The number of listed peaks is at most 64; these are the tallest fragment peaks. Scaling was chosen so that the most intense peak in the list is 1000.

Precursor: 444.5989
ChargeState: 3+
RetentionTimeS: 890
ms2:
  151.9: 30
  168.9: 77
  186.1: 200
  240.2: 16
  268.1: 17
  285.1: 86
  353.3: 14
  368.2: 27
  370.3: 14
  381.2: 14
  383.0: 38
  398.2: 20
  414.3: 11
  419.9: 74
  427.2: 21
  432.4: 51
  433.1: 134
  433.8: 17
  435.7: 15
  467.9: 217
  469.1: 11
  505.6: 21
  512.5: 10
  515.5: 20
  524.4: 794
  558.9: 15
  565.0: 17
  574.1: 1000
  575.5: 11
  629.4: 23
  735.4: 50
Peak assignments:
y(7) 735.4
y(7) 2+ 368.2
y(8) 2+ 432.4
y(9) 2+ 467.9
y(10) 2+ 524.4
y(11) 2+ 574.1
y(11) 3+ 383.0
b(2) 186.1
b(3) 285.1
Proposed peptide: GQVLAKPGSIKPH
Match confidence: near certain
PTMs: none | Elemental formula: C60H102N18O16 | Precursor mass error: +2.1 ppm | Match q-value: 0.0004 | Measured neutral mass: 1330.775 Da

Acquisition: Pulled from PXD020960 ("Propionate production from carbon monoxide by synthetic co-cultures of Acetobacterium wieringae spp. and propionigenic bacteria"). Species in the dataset: Acetobacterium wieringae and Anaerotignum neopropionicum DSM 3847. Sample conditions: strain: Acetobacterium wieringae strain JM + Anaerotignum neopropionicum DSM 3847; material: cell pellet; treatment: carbon monoxide with 20 mM acetate; medium: basal medium with 1 mM formate, 0.1 g/L yeast extract, 20 mM acetate, CO/N2/CO2 (50:30:20) headspace; time: day 15; extract: SDS lysate, in-gel trypsin digest; fraction: gel slice 2. Proteins were cut into peptides with trypsin. Spectra were acquired by CID fragmentation; the instrument was LTQ Orbitrap. MS2 resolution: low (0.5 m/z tolerance).